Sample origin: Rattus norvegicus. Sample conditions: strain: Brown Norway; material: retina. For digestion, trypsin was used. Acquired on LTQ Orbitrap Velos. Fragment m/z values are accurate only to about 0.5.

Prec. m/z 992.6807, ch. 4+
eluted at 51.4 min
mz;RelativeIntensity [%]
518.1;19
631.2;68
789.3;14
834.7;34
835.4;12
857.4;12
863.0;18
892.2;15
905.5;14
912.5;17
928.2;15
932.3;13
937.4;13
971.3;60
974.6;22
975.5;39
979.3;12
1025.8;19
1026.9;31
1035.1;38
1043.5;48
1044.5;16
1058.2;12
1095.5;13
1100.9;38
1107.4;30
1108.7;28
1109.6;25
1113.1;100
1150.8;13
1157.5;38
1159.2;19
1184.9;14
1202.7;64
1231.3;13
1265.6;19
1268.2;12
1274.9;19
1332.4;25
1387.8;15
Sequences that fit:
  C[Carbamidomethyl]VEELPEWNFDGSSTFQSEGSNSDMYLHPVAMFR isolated at M+1, 0.20
  C[Carbamidomethyl]VEELPEWNFDGSSTFQSEGSN[Deamidated]SDMYLHPVAMFR, 0.10
  C[Carbamidomethyl]VEELPEWN[Deamidated]FDGSSTFQSEGSNSDMYLHPVAMFR, 0.05
Assignments, assuming the first:
b4 518.1
b5 631.2
y14++ 834.7
y7 or b7 857.4
y15++ 863.0
y25+++ 937.4
y17++ 971.3
y26+++ 975.5
y18++ 1035.1
b8 1043.5
b8 13C 1044.5
y19++ 1108.7
b19-H2O++ or y29+++ 1113.1
b9 1157.5
y20++ 1159.2
y21++ 1202.7
y23-H2O++ 1265.6
y23++ 1274.9
y24++ 1332.4